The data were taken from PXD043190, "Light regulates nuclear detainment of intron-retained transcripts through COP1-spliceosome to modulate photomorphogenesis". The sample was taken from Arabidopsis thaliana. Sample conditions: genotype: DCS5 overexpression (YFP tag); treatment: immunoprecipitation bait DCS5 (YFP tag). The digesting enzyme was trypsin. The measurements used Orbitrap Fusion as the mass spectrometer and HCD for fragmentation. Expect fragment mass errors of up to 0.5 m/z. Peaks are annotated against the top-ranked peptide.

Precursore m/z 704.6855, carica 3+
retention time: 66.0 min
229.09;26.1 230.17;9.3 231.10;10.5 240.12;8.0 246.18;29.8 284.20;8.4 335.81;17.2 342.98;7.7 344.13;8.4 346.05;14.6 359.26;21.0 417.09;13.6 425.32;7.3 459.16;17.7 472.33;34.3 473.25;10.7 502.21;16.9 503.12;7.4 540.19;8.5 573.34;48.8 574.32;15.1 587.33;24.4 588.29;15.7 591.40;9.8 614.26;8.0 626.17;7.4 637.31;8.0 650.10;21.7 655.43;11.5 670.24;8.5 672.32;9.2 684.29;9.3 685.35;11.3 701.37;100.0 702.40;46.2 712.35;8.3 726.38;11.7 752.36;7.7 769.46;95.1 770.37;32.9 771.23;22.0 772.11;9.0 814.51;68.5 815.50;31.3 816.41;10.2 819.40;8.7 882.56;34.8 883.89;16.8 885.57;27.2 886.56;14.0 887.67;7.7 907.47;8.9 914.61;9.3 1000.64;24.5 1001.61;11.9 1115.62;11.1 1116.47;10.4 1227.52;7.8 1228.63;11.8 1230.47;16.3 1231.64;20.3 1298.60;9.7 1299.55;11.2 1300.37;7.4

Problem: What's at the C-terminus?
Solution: Arginine (R).

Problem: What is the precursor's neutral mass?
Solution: Evaluating 3 × (m/z − 1.00728) gives 2111.035 Da.

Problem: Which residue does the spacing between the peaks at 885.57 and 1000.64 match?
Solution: The gap amounts to 115.07; the matching residue is aspartate (D) at residue mass 115.03.

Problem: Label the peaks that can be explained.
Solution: 246.18 (y2 +AR), 359.26 (y3 +I), 472.33 (y4 +L), 587.33 (y5 +D), 701.37 (y6 +N), 814.51 (y7 +L), 885.57 (y8 +A), 1000.64 (y9 +D), 1115.62 (y10 +D), 1230.47 (y11 +D), 672.32 (y12++ +L), 502.21 (b4), 573.34 (b5 +A), 670.24 (b6 +P), 335.81 (b6++), 769.46 (b7 +V), 882.56 (b8 +L), 1227.52 (b11 +DDD), 614.26 (b11++), 1298.60 (b12 +A), 650.10 (b12++), 240.12 (b2-H2O), 752.36 (b7-NH3), 473.25 (y4 13C), 503.12 (b4 13C), 574.32 (b5 13C), 702.40 (y6 13C), 770.37 (b7 13C), 815.50 (y7 13C), 886.56 (y8 13C), 1001.61 (y9 13C)

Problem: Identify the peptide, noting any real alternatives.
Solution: {"KEEDAPVLDDDALNDLIAR": "99%"}